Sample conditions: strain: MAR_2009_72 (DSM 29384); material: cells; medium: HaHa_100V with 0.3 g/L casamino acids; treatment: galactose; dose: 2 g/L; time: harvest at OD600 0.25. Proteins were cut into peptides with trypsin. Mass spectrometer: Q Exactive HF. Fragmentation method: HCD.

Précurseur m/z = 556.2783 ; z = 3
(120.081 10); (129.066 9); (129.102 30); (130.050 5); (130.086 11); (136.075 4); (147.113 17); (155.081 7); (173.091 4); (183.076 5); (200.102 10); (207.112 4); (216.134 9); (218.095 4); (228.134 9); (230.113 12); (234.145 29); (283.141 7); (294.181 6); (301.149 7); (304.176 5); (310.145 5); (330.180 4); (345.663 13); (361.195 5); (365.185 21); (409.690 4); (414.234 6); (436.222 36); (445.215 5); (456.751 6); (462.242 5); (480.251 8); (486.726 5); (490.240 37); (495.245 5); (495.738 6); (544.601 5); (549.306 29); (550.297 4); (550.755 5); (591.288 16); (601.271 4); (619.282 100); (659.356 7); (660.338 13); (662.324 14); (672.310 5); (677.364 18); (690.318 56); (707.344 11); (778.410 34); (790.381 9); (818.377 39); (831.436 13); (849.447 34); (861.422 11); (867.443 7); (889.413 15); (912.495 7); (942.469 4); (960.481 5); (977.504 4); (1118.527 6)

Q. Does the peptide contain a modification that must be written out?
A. No, none to report.

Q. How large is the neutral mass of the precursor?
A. It comes to 1665.813 Da, via (m/z − 1.00728) × 3.

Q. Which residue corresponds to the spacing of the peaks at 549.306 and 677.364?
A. The two peaks differ by 128.058; this matches glutamine (Q), residue mass 128.059.

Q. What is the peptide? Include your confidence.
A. RFGEEAQATQIAMSK [very strong]

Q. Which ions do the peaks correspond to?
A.
mz,ion
120.081,imm(F)
129.102,y1-18
130.086,y1-17
147.113,y1
155.081,internal AT-18
173.091,internal AT
200.102,internal AQ
216.134,y2-18
230.113,internal TQ
234.145,y2
283.141,internal QAT-18
301.149,internal QAT
304.176,b2
310.145,b5(2+)
330.180,y6-18(2+)
345.663,b6(2+)
361.195,b3
365.185,y3
409.690,b7(2+)
414.234,internal ATQI
436.222,y4
445.215,b8(2+)
462.242,a4
480.251,y9-18(2+)
486.726,b9-18(2+)
490.240,b4
495.738,b9(2+)
549.306,y5
550.755,b10-18(2+)
591.288,a5
601.271,b5-18
619.282,b5
659.356,y6-18
660.338,y6-17
662.324,a6
672.310,b6-18
677.364,y6
690.318,b6
778.410,y7
790.381,a7
818.377,b7
831.436,y8-18
849.447,y8
861.422,a8
889.413,b8
960.481,y9-17
977.504,y9
1118.527,b10

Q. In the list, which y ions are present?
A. y1, y2, y3, y4, y5, y6, y7, y8 and y9.

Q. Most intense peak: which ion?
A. m/z 619.282 is b5: the first 5 residues (RFGEE), charge 1+.

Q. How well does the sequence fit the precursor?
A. Since the calculated m/z is 556.2788, the error works out to -0.8 ppm.